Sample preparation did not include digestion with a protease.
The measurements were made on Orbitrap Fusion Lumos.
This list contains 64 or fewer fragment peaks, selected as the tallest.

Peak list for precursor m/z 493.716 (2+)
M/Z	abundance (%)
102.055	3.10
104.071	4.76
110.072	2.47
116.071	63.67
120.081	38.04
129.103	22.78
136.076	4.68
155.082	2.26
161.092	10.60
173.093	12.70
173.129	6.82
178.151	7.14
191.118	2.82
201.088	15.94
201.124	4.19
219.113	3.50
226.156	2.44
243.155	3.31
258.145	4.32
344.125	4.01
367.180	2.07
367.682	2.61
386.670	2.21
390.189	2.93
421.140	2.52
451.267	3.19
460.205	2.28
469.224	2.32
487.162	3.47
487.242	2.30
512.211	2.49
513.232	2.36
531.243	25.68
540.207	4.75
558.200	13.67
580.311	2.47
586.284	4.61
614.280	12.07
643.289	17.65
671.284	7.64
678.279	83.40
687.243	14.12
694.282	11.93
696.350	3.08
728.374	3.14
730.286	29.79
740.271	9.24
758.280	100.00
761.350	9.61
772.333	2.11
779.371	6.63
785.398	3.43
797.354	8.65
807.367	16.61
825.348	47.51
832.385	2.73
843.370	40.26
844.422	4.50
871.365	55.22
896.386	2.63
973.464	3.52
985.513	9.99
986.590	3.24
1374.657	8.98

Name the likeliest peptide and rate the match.
AESDHM[Oxidation]AIP
Posterior probability: 98%

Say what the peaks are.
116.071 = y_1; 201.088 = b_2; 540.207 = b_5; 687.243 = b_6; 344.125 = b_6²⁺; 758.280 = b_7; 871.365 = b_8; 694.282 = b_7-CH4SO; 740.271 = b_7-H2O; 807.367 = b_8-CH4SO; 173.093 = a_2; 512.211 = a_5; 730.286 = a_7; 843.370 = a_8; 469.224 = int. HM[Oxidation]AI; 487.162 = int. SDHM[Oxidation]; 102.055 = imm E; 110.072 = imm H
Likely also present: KESDAM[Oxidation]FAA (2+), giving 161.092 = y_2; 258.145 = b_2; 460.205 = b_4; 531.243 = b_5; 678.279 = b_6; 825.348 = b_7; 896.386 = b_8